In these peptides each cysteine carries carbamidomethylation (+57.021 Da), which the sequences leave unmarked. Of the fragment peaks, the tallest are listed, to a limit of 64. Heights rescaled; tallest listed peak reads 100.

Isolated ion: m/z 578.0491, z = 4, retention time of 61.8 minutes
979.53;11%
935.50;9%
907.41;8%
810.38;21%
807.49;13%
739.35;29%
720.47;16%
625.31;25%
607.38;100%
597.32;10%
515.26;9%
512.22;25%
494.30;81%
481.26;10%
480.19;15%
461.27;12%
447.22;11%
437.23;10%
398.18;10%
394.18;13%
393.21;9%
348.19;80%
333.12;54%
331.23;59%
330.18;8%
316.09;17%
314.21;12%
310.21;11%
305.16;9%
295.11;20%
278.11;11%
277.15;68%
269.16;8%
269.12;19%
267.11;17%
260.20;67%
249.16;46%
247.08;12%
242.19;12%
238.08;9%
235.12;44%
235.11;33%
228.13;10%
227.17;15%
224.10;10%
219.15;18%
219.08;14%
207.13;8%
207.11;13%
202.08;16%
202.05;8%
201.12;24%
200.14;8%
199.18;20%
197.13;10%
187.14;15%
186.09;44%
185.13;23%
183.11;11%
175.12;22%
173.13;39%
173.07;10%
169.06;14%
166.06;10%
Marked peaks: y5 607.38, y4 494.30, internal IYA 348.19, y2 260.20, y3 331.23, b3 333.12, b2 186.09, internal PHYNLN 739.35, internal PHYNL 625.31, internal PHYN 512.22, b3-64 269.12, b3-17 316.09, y6 720.47, b4 480.19, b2-17 169.06, internal M[Oxidation]FV 394.18, y7 807.49, y3-17 314.21, y2-18 242.19, y8(2+) 461.27, b7-18(2+) 398.18, b5-64 515.26
Top candidate: NAM[Oxidation]FVPHYNLNANSIIYALK (toss-up) or NAM[Oxidation]FVPHYNLNANSILYALK (toss-up)
Measured neutral mass: 2308.167 Da

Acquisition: The protease used was trypsin. Acquired with HCD fragmentation.